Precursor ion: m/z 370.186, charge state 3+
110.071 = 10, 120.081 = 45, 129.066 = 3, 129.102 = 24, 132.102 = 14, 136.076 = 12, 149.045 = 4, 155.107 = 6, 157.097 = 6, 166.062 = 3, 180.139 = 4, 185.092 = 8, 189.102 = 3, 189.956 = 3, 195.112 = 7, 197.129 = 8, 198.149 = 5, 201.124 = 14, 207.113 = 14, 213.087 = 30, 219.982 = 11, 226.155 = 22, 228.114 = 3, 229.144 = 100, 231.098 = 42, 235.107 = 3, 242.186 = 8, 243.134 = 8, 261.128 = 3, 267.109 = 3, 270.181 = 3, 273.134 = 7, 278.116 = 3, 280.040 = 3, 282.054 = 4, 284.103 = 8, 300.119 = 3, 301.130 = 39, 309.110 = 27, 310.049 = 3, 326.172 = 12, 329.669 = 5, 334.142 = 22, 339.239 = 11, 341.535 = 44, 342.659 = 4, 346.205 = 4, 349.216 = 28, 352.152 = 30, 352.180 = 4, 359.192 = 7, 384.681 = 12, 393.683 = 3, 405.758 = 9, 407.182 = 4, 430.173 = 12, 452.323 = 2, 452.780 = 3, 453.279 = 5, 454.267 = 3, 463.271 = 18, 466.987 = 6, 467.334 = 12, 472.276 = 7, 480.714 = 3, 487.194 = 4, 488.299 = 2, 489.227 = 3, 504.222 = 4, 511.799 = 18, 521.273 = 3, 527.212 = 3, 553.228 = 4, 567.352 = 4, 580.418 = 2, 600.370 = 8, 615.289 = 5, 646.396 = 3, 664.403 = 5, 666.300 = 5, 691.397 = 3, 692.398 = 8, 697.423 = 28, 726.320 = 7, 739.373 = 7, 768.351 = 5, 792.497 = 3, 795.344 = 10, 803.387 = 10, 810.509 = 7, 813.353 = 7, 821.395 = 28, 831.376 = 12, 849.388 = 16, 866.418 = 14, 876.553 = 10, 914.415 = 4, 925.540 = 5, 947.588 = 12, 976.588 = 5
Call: YHEGKSFQL, probability 99%
PTMs: none
Elemental formula: C51H73N13O15
Calculated monoisotopic mass: 1107.5349 Da
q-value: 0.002
Protein: Ras association domain-containing protein 4 (RASSF4, Q9H2L5)
Residues: 34-42
Annotated peaks: {"imm F": 120.081, "b2": 301.130, "a7": 821.395, "b7": 849.388, "y1": 132.102, "b7-H2O": 831.376, "imm Y": 136.076, "b3": 430.173, "imm H": 110.071, "y2-NH3": 243.134, "a2": 273.134, "b5": 615.289, "b6-H2O++": 342.659, "b4": 487.194, "b8-NH3++": 480.714, "b8++": 489.227}

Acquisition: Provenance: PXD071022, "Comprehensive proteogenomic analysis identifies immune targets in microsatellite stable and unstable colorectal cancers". The biological source of the sample is Homo sapiens. Conditions of this sample: material: primary tumor tissue (colon); clinical group: colorectal adenocarcinoma; extract: HLA class I peptides (W6/32 immunoprecipitation). Protease: none. What were the spectra measured on? Orbitrap Ascend.